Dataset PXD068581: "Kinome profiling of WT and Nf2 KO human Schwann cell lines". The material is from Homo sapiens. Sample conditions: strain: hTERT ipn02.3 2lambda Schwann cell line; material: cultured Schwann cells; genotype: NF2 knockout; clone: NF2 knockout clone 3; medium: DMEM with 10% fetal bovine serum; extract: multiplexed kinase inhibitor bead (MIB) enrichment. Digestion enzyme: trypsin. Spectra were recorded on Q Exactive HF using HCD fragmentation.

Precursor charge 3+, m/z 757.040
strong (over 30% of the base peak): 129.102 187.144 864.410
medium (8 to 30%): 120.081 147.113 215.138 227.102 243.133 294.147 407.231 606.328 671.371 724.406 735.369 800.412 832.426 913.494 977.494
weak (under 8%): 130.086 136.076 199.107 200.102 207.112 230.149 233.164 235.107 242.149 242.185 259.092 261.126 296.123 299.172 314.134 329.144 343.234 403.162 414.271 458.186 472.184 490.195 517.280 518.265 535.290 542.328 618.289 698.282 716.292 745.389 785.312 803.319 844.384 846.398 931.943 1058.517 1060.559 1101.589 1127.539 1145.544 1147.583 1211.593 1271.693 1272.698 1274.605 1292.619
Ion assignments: y1 147.113 | y2 294.147 | y3 407.231 | y4 535.290 | y5 606.328 | y6 735.369 | y7 864.410 | y8 977.494 | y10 1211.593 | b2 215.138 | b3 343.234 | b7 745.389 | b8 832.426 | b10 1058.517 | b11 1145.544 | b12 1292.619 | b17 2+ 931.943 | y1-H2O 129.102 | y1-NH3 130.086 | y2-CH4SO 230.149 | y4-H2O 517.280 | y4-NH3 518.265 | y5-CH4SO 542.328 | y6-CH4SO 671.371 | y7-CH4SO 800.412 | y7-H2O 846.398 | y8-CH4SO 913.494 | y9-CH4SO 1060.559 | b11-H2O 1127.539 | b12-H2O 1274.605 | a2 187.144 | internal PE-CO 199.107 | internal AQ 200.102 | internal SF-CO 207.112 | internal PE 227.102 | internal SF 235.107 | internal QI 242.149 | internal LK 242.185 | internal LE 243.133 | internal EE 259.092 | internal IM(ox) 261.126 | internal SPE-H2O 296.123 | internal SPE 314.134 | internal EAQ 329.144 | internal PGTM(ox) 403.162 | internal EEAQ 458.186 | internal PGTM(ox)S 490.195 | F immonium 120.081
Peptide: TLKPGTM(ox)SPESFLEEAQIM(ox)K - very strong
Molecular formula: C98H161N23O34S2 | Calculated monoisotopic mass: 2268.1018 Da | Bond coverage: 14 of 19 | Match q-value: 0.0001 | From protein: Tyrosine-protein kinase Fyn (FYN, P06241) | Residues: 300-319 | Residues the ladder does not order: T1-L2, P4-M7, P9-E10